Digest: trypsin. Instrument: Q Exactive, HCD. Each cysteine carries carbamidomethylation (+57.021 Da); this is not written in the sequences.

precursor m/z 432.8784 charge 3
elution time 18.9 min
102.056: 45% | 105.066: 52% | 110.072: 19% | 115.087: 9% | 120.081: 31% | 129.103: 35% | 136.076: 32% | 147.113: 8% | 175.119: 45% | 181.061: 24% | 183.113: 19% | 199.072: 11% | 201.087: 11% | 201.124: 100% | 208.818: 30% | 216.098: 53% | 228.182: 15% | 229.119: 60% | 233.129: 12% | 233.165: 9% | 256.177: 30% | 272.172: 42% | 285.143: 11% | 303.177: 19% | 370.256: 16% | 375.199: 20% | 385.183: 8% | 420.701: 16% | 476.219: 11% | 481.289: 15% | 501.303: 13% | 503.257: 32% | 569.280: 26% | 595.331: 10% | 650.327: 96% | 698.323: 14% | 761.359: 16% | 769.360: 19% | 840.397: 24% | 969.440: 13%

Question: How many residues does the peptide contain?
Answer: 11 residues in total.

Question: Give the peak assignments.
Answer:
175.12 → y1 +R
303.18 → y2 +Q
569.28 → y4 +HE
285.14 → y4^2
698.32 → y5 +E
769.36 → y6 +A
385.18 → y6^2
840.40 → y7 +A
420.70 → y7^2
969.44 → y8 +E
229.12 → b2 +VE
476.22 → y8-H2O^2
201.12 → a2
102.06 → Imm-E
110.07 → Imm-H

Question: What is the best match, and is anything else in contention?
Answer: VEVEAAEHEQR
P(correct): 0.99

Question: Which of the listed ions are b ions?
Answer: b2.

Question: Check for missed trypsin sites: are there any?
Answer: There are none.

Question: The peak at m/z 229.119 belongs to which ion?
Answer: The m/z 229.119 peak is b2, meaning the first 2 residues (VE), charge 1+.